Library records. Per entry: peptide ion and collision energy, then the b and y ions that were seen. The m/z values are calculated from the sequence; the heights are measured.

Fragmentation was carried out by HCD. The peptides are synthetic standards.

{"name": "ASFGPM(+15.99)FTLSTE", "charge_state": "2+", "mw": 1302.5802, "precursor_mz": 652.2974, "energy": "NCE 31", "MZ": [148.060, 159.076, 249.108, 336.140, 363.166, 607.254, 754.323, 844.376, 855.371, 941.428, 968.455, 1055.487], "int": [100, 10, 96, 31, 8, 7, 7, 2, 11, 4, 9, 4], "ann": ["y1", "b2", "y2", "y3", "b4", "b6", "b7", "y7", "b8", "y8", "b9", "b10"]}

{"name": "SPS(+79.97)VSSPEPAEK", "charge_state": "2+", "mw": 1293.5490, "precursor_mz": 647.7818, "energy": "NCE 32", "MZ": [147.113, 185.092, 276.155, 335.674, 347.193, 352.090, 444.245, 573.288, 670.341, 757.373, 844.405, 943.473], "int": [23, 10, 15, 3, 4, 6, 74, 5, 41, 27, 100, 35], "ann": ["y1", "b2", "y2", "y6(2+)", "y3", "b3", "y4", "y5", "y6", "y7", "y8", "y9"]}

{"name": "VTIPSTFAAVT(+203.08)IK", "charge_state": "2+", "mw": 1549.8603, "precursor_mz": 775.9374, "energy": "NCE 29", "MZ": [147.113, 201.123, 260.197, 314.207, 564.324, 619.337, 663.392, 675.879, 734.429, 805.467, 888.483, 952.535, 987.551, 1053.583, 1140.615, 1237.667, 1291.678], "int": [6, 84, 11, 3, 10, 49, 4, 6, 10, 15, 19, 12, 10, 4, 14, 100, 6], "ann": ["y1", "b2", "y2", "b3", "y3", "y10(2+)", "y4", "y11(2+)", "y5", "y6", "b9", "y7", "b10", "y8", "y9", "y10", "b11"]}

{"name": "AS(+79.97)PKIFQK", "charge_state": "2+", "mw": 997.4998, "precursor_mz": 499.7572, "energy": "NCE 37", "MZ": [147.113, 239.043, 275.171, 332.213, 380.739, 422.240, 535.324, 663.419, 760.472], "int": [100, 8, 34, 2, 29, 81, 96, 50, 22], "ann": ["y1", "b2", "y2", "y5(2+)", "y6(2+)", "y3", "y4", "y5", "y6"]}

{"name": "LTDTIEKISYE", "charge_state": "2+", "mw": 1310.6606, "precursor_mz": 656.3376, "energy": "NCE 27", "MZ": [148.060, 215.139, 311.124, 330.166, 398.156, 431.214, 501.279, 511.240, 544.298, 599.796, 639.335, 673.340, 768.377, 801.435, 881.461, 914.519, 982.509, 1001.551, 1097.536, 1164.615, 1198.584], "int": [35, 72, 43, 16, 13, 39, 5, 7, 11, 4, 33, 8, 89, 14, 50, 27, 38, 42, 100, 12, 33], "ann": ["y1", "b2", "y2", "b3", "y3", "b4", "b9(2+)", "y4", "b5", "y10(2+)", "y5", "b6", "y6", "b7", "y7", "b8", "y8", "b9", "y9", "b10", "y10"]}

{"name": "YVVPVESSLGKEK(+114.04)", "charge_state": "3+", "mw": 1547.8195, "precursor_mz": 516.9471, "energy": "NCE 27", "MZ": [263.139, 288.161, 344.703, 362.207, 388.219, 390.198, 431.735, 459.260, 496.256, 518.293, 545.791, 558.329, 575.315, 594.317, 643.851, 644.843, 687.371, 688.399, 774.403, 775.431, 861.435, 862.463, 991.505, 1090.574, 1187.627], "int": [66, 1, 9, 19, 3, 6, 5, 6, 2, 9, 2, 12, 83, 100, 76, 19, 9, 28, 3, 18, 8, 27, 23, 7, 3], "ann": ["b2", "y4(2+)", "y5(2+)", "b3", "y6(2+)", "y2", "y7(2+)", "b4", "y8(2+)", "y3", "y9(2+)", "b5", "y4", "y10(2+)", "y11(2+)", "b12(2+)", "b6", "y5", "b7", "y6", "b8", "y7", "y8", "y9", "y10"]}

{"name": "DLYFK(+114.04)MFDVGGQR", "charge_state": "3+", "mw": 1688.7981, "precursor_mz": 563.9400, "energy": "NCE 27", "MZ": [175.119, 229.118, 360.199, 392.182, 417.220, 516.289, 576.285, 631.316, 649.819, 731.351, 778.384, 781.388, 909.425, 912.428, 1174.524], "int": [11, 38, 14, 17, 100, 30, 40, 42, 55, 54, 46, 8, 37, 11, 14], "ann": ["y1", "b2", "y3", "b3", "y4", "y5", "y9(2+)", "y6", "y10(2+)", "y11(2+)", "y7", "b5", "y8", "b6", "b8"]}

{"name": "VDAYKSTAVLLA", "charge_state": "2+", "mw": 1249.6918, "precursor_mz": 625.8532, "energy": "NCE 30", "MZ": [203.139, 215.103, 286.140, 316.223, 418.711, 449.203, 468.245, 524.787, 577.298, 581.329, 664.330, 765.378, 836.415, 935.483, 1036.604, 1048.567], "int": [78, 18, 12, 6, 7, 6, 14, 7, 8, 3, 4, 3, 40, 100, 2, 73], "ann": ["y2", "b2", "b3", "y3", "b8(2+)", "b4", "b9(2+)", "b10(2+)", "b5", "b11(2+)", "b6", "b7", "b8", "b9", "y10", "b10"]}